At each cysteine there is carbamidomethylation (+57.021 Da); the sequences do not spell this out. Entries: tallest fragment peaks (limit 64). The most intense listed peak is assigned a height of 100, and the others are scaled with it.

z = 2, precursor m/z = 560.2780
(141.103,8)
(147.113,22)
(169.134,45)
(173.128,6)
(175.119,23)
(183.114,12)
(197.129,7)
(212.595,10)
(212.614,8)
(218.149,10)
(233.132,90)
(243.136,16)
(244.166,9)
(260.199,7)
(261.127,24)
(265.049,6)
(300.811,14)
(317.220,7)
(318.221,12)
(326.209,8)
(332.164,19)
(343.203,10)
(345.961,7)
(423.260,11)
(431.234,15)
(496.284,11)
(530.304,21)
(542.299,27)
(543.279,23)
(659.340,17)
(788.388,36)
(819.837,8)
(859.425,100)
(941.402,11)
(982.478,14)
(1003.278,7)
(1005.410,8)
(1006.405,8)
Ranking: {"M(+15.99)IAEEVQQR": 0.99}
PTMs: oxidation on M1 | Molecular formula: C45H78N14O17S | Mass error: +2.2 ppm | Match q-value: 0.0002 | From protein: L-2-hydroxyglutarate dehydrogenase, mitochondrial (L2hgdh, D3ZVS2) | Residues: 460-468 | Measured neutral mass: 1118.541 Da | Stretches of unproven order: M1-I2
Fragment annotation: y1 = 175.119, y3 = 431.234, y4 = 530.304, y5 = 659.340, y6 = 788.388, y7 = 859.425, b2 = 261.127, b3 = 332.164, b2-CH4SO = 197.129, a2 = 233.132

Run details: This sample is of Rattus norvegicus origin. Recorded for this sample: strain: Sprague-Dawley; material: liver; treatment: none (standard diet alone); dose: 0 mg/kg body weight; medium: standard diet; time: 12 weeks. Digestion of the proteins employed trypsin. Mass spectrometer Q Exactive, fragmentation HCD.